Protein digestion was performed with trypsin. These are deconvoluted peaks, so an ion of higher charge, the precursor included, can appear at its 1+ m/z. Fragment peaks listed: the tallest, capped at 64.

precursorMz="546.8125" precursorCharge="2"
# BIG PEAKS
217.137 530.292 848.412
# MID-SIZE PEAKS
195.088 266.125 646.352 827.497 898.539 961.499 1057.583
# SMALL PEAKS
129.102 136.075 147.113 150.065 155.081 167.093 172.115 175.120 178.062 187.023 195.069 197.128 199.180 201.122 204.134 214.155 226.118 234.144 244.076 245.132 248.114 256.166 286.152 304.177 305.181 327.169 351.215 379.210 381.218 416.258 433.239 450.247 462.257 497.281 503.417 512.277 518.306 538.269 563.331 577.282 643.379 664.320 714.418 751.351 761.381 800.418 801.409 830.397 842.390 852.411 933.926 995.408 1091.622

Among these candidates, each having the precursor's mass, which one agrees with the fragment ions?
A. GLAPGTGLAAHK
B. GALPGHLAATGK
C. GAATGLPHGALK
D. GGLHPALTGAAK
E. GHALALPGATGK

The peptide is GHALALPGATGK (E).

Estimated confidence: 0.99
Peak labels:
129.102 → y1-H2O
147.113 → y1
155.081 → internal-PG
167.093 → a2
195.088 → b2
204.134 → y2
226.118 → internal-PGA
248.114 → b3-H2O
256.166 → internal-ALA
266.125 → b3
305.181 → y3
327.169 → internal-PGAT
351.215 → a4
379.210 → b4
433.239 → y5
450.247 → b5
512.277 → y6-H2O
518.306 → y11(2+)
530.292 → y6
563.331 → b6
643.379 → y7
714.418 → y8
827.497 → y9
898.539 → y10